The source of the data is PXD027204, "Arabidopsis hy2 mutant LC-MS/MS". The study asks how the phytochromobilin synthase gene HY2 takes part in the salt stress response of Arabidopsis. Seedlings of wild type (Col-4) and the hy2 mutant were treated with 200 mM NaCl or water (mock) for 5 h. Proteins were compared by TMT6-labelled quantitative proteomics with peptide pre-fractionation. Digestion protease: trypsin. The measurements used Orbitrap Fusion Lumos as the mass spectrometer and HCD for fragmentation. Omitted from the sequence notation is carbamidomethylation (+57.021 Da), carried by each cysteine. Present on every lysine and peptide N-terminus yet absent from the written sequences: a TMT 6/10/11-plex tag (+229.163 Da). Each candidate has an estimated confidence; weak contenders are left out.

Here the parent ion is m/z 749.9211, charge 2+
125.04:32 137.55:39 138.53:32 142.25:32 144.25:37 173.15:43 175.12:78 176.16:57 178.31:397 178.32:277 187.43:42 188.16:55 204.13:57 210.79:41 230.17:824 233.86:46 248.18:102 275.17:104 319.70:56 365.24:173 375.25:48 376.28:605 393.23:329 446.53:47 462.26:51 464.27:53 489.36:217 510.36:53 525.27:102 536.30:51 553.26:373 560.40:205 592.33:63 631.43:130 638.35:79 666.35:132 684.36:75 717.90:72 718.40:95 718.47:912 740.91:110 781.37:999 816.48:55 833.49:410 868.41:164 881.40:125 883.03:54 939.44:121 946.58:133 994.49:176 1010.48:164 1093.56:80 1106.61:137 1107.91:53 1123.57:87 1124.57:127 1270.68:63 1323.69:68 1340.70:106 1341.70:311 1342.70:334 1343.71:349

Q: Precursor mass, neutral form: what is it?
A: 1497.828 Da, found by subtracting 1.00728 from the m/z and multiplying the difference by 2.

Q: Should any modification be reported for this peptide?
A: Yes, modified as follows: deamidation on N4.

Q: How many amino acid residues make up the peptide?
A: Number of residues: 9.

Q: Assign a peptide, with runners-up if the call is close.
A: YCLN(deam)SAALK (near certain, 99%)

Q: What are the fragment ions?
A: 230.17 -> intact tag; 365.24 -> a1; 376.28 -> y1; 393.23 -> b1; 489.36 -> y2; 525.27 -> a2; 553.26 -> b2; 560.40 -> y3; 631.43 -> y4; 638.35 -> a3; 666.35 -> b3; 718.47 -> y5; 740.91 -> parent-H2O^2; 781.37 -> b4; 833.49 -> y6; 868.41 -> b5; 939.44 -> b6; 946.58 -> y7; 1010.48 -> b7; 1106.61 -> y8; 1123.57 -> b8

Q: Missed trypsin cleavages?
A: No missed sites.

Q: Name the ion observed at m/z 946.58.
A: The peak at m/z 946.58 comes from y7, that is, the last 7 residues (LNSAALK), charge 1+.

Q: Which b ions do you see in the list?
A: b1, b2, b3, b4, b5, b6, b7 and b8.